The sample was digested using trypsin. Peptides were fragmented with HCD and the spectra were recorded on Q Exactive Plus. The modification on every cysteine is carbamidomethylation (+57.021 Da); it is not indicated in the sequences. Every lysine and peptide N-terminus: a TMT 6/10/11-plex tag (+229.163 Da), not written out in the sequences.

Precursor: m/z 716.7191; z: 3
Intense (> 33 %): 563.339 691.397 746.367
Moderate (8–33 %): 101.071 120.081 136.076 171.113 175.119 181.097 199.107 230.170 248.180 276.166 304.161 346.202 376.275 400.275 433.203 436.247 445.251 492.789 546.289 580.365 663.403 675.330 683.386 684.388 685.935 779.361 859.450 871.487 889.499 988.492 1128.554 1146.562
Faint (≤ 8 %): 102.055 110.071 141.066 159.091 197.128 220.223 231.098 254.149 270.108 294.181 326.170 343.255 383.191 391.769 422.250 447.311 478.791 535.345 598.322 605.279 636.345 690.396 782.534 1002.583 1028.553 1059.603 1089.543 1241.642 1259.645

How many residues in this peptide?
Residues: 17.

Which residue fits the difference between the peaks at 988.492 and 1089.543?
Difference 101.051, in line with threonine (T) (residue mass 101.048).

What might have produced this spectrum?
LGYQPTLGTELAELEER
Reliability: high
Other contenders: n/a

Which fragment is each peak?
y1 (175.119), y2 (304.161), y3 (433.203), y4 (546.289), y5 (675.330), y6 (746.367), y7 (859.450), y8 (988.492), y9 (1089.543), y10 (1146.562), y11 (1259.645), b1 (343.255), b2 (400.275), b3 (563.339), b4 (691.397), b6 (889.499), b7 (1002.583), b8 (1059.603), y10-H2O (1128.554), y11-H2O (1241.642), b6-H2O (871.487), a3 (535.345), a4 (663.403), int LG (171.113), int PT-H2O (181.097), int PT (199.107), int TE (231.098), imm. Q (101.071), imm. E (102.055), imm. Y (136.076), tag ion (230.170)

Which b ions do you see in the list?
b1, b2, b3, b4, b6, b7 and b8.

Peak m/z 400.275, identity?
At m/z 400.275 the ion is b2, which denotes the first 2 residues (LG), charge 1+.

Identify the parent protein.
ATP synthase subunit beta (atpD, A0ABX6NJM0), residues 285 to 301.